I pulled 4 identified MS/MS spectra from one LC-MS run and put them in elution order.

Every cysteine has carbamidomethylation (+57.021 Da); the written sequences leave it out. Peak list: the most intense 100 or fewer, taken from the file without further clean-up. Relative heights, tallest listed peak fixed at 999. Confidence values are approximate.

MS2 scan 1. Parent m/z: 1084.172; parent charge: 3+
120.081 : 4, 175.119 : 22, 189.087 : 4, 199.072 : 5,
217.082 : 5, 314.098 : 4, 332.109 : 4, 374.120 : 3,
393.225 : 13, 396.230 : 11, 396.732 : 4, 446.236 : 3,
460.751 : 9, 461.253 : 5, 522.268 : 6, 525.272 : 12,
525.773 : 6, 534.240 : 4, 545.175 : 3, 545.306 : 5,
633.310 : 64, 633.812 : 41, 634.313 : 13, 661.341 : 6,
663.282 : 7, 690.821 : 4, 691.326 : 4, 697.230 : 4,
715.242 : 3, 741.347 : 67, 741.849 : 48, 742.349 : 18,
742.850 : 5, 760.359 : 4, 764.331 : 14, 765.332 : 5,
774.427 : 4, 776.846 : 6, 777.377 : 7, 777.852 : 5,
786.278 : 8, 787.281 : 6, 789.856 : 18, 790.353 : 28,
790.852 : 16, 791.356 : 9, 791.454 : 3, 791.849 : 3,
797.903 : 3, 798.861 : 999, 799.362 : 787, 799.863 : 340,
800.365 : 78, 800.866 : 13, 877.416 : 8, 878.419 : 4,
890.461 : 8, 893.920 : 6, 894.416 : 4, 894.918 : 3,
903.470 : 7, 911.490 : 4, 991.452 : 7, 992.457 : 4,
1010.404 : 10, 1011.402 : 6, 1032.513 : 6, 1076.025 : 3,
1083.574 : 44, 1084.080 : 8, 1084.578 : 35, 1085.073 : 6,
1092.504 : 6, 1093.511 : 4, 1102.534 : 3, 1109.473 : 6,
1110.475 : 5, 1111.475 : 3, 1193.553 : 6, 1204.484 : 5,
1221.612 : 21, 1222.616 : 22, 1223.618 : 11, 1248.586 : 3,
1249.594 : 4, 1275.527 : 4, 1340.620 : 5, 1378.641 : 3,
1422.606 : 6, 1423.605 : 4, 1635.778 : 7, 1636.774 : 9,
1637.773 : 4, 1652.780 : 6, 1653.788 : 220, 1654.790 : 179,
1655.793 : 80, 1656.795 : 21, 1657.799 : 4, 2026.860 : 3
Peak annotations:
| m/z | ion |
|---|---|
| 175.119 | y1 +R |
| 393.225 | y3 +AF |
| 522.268 | y4 +E |
| 791.454 | y6 +IR |
| 396.230 | y6++ |
| 460.751 | y7++ +E |
| 525.272 | y8++ +E |
| 633.310 | y10++ +SE |
| 690.821 | y11++ +D |
| 741.347 | y12++ +T |
| 798.861 | y13++ +D |
| 661.341 | y5-NH3 |
| 774.427 | y6-NH3 |
| 903.470 | y7-NH3 |
| 1032.513 | y8-NH3 |
| 1248.586 | y10-NH3 |
| 789.856 | y13-H2O++ |
| 790.353 | y13-NH3++ |
| 760.359 | b6-H2O |
| 1249.594 | b10-H2O |
| 1092.504 | b18-H2O++ |
| 189.087 | internal-DT-CO |
| 199.072 | internal-DT-H2O |
| 217.082 | internal-DT |
| 314.098 | internal-DTD-H2O |
| 332.109 | internal-DTD |
| 120.081 | immonium F |
| 396.732 | y6++ iso1 |
| 461.253 | y7++ iso1 |
| 525.773 | y8++ iso1 |
| 633.812 | y10++ iso1 |
| 634.313 | y10++ iso2 |
| 691.326 | y11++ iso1 |
| 741.849 | y12++ iso1 |
| 742.349 | y12++ iso2 |
| 742.850 | y12++ iso3 |
| 790.852 | y13-NH3++ iso1 |
| 791.356 | y13-NH3++ iso2 |
| 799.362 | y13++ iso1 |
| 799.863 | y13++ iso2 |
| 800.365 | y13++ iso3 |
Possible identities:
- [Carbamyl]-FPEFLTMMARKMKDTDSEEEIREAFR	strong, 90%
Share of listed intensity explained: 75%
Observed mass: 3249.494 Da

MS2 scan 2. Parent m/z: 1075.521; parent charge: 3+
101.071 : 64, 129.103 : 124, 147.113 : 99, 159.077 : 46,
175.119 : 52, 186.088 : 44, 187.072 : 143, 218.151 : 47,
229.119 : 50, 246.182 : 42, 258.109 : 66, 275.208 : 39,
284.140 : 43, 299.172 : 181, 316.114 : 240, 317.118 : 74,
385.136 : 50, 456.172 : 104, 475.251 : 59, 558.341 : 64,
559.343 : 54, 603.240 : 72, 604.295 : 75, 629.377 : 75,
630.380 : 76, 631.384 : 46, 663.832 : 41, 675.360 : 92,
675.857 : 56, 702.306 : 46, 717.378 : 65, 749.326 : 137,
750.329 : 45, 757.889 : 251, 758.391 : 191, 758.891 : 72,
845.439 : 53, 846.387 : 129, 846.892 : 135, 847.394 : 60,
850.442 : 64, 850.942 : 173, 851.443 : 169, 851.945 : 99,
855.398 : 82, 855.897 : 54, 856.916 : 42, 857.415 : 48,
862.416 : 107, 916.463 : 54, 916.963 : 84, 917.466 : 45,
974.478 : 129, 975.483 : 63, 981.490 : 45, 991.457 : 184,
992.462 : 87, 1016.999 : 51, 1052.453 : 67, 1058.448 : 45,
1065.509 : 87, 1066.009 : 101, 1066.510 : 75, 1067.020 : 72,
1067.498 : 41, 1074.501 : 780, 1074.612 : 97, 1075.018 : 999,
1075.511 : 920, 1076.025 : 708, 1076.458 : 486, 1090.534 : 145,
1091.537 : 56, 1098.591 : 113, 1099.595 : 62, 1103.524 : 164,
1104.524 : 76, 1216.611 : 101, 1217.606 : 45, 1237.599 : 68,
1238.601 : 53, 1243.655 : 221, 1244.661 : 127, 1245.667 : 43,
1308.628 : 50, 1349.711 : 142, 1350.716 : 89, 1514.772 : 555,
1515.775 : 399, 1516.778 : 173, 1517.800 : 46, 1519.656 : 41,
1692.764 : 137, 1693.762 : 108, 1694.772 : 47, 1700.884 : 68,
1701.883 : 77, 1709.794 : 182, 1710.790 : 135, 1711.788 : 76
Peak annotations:
| m/z | ion |
|---|---|
| 147.113 | y1 +K |
| 246.182 | y2 +V |
| 749.326 | y7 |
| 862.416 | y8 +L |
| 991.457 | y9 +E |
| 1090.534 | y10 +V |
| 1237.599 | y11 +F |
| 1308.628 | y12 +A |
| 1709.794 | y16 |
| 855.398 | y16++ |
| 916.463 | b9 |
| 129.103 | y1-H2O |
| 1692.764 | y16-NH3 |
| 846.387 | y16-H2O++ |
| 857.415 | b16-NH3++ |
| 101.071 | a2 |
| 258.109 | internal-GEA |
| 299.172 | internal-AAGV |
| 750.329 | y7 iso1 |
| 846.892 | y16-H2O++ iso1 |
| 847.394 | y16-H2O++ iso2 |
| 855.897 | y16++ iso1 |
| 917.466 | b9 iso1 |
| 992.462 | y9 iso1 |
| 1091.537 | y10 iso1 |
| 1238.601 | y11 iso1 |
| 1693.762 | y16-NH3 iso1 |
| 1694.772 | y16-NH3 iso2 |
| 1710.790 | y16 iso1 |
| 1711.788 | y16 iso2 |
Possible identities:
- GAAGVHFIYTREGRQSGEAFVELGSEDDVK	strong, 90%
Share of listed intensity explained: 21%
Source protein: Heterogeneous nuclear ribonucleoprotein F (HNRNPF, P52597)
Observed mass: 3223.541 Da

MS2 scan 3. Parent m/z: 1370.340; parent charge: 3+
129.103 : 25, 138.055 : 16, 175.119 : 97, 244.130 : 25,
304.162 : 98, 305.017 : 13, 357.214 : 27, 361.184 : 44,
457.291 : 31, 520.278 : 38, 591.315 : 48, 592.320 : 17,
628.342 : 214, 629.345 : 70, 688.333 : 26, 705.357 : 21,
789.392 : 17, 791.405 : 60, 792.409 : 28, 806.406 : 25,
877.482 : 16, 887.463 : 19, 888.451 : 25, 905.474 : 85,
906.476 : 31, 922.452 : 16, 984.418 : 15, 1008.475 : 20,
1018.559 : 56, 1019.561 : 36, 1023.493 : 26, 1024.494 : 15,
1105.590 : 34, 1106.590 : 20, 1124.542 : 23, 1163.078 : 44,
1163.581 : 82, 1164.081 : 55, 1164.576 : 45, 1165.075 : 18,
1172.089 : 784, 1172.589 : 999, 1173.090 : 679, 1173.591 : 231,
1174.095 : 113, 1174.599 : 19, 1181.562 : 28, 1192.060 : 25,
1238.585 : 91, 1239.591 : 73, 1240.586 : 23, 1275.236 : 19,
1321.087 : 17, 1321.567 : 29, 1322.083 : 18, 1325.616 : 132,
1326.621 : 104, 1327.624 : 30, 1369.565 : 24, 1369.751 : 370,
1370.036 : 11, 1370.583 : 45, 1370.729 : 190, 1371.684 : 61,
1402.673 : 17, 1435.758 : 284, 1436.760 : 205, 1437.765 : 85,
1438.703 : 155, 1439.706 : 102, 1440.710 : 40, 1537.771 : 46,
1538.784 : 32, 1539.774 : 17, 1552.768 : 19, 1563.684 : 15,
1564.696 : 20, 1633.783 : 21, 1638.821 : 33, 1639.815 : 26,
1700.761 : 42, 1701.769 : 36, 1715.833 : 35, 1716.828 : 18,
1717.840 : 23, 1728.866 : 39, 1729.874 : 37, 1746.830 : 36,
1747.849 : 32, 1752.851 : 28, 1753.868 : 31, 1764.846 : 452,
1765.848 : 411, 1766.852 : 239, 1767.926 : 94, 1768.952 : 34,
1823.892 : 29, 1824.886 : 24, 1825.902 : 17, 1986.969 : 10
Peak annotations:
| m/z | ion |
|---|---|
| 175.119 | y1 +R |
| 361.184 | y3 +AD |
| 628.342 | y6 +PGI |
| 791.405 | y7 +Y |
| 922.452 | y8 +M |
| 1023.493 | y9 +T |
| 1124.542 | y10 +T |
| 1181.562 | y11 +G |
| 1238.585 | y12 +G |
| 1325.616 | y13 +S |
| 1438.703 | y14 +L |
| 1537.771 | y15 +V |
| 357.214 | internal-KDL |
| 520.278 | internal-KDLY |
| 629.345 | y6 iso1 |
| 792.409 | y7 iso1 |
| 1024.494 | y9 iso1 |
| 1239.591 | y12 iso1 |
| 1240.586 | y12 iso2 |
| 1326.621 | y13 iso1 |
| 1327.624 | y13 iso2 |
| 1439.706 | y14 iso1 |
| 1440.710 | y14 iso2 |
| 1538.784 | y15 iso1 |
| 1539.774 | y15 iso2 |
Possible identities:
- [Acetyl]-TTYNSIMKCDIDIRKDLYANNVLSGGTTMYPGIADR	strong, 90%
Share of listed intensity explained: 18%
Observed mass: 4107.998 Da

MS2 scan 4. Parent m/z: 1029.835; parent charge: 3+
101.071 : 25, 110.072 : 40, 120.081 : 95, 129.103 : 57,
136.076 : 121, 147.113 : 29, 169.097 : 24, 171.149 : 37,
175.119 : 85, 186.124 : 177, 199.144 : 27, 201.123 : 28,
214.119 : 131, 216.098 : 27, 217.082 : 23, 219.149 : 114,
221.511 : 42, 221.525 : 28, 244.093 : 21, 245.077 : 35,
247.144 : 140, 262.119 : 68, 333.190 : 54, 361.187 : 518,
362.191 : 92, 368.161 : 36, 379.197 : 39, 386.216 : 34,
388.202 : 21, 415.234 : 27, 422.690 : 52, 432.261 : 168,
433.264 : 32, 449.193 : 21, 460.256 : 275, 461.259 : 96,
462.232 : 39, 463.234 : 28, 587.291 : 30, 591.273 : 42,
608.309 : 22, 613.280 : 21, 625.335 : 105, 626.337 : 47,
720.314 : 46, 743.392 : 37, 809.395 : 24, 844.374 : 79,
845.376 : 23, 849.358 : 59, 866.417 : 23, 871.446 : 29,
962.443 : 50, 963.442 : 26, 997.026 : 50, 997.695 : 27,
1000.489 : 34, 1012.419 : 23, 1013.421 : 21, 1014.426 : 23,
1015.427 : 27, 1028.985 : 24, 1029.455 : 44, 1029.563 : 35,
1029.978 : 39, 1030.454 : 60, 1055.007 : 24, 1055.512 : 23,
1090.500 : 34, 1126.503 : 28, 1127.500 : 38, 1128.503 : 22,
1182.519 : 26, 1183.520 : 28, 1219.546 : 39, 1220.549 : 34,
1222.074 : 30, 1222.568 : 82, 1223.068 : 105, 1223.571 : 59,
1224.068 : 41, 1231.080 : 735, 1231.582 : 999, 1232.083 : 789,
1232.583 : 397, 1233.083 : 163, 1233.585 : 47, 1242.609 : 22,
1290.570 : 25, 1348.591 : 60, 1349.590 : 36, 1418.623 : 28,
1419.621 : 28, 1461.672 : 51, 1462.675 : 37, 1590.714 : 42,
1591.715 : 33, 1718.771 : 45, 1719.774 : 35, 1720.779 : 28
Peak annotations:
| m/z | ion |
|---|---|
| 175.119 | y1 +R |
| 333.190 | y3 +SA |
| 462.232 | y4 +E |
| 591.273 | y5 +E |
| 720.314 | y6 +E |
| 849.358 | y7 +E |
| 962.443 | y8 +L |
| 1090.500 | y9 +Q |
| 1219.546 | y10 +E |
| 1348.591 | y11 +E |
| 1461.672 | y12 +L |
| 1590.714 | y13 +E |
| 1718.771 | y14 +Q |
| 1231.080 | y20++ |
| 1222.074 | y20-H2O++ |
| 1222.568 | y20-NH3++ |
| 214.119 | a2 |
| 388.202 | internal-KMQ |
| 101.071 | immonium Q |
| 963.442 | y8 iso1 |
| 1220.549 | y10 iso1 |
| 1223.068 | y20-NH3++ iso1 |
| 1223.571 | y20-NH3++ iso2 |
| 1224.068 | y20-NH3++ iso3 |
| 1231.582 | y20++ iso1 |
| 1232.083 | y20++ iso2 |
| 1232.583 | y20++ iso3 |
| 1349.590 | y11 iso1 |
| 1462.675 | y12 iso1 |
| 1591.715 | y13 iso1 |
| 1719.774 | y14 iso1 |
| 1720.779 | y14 iso2 |
Possible identities:
- [Acetyl]-QAEKKKMQQNIQELEEQLEEEESAR	very strong, 99%
Share of listed intensity explained: 52%
Source protein: Myosin-9 (MYH9, P35579)
Observed mass: 3086.483 Da

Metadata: Sample species: Homo sapiens. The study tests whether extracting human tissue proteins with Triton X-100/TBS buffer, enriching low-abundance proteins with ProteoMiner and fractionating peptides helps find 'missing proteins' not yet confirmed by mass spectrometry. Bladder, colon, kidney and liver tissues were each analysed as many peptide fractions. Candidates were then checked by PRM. Recorded for this sample: material: kidney tissue; method: LC-MS/MS, Q Exactive HF. Peptide fragmentation: HCD.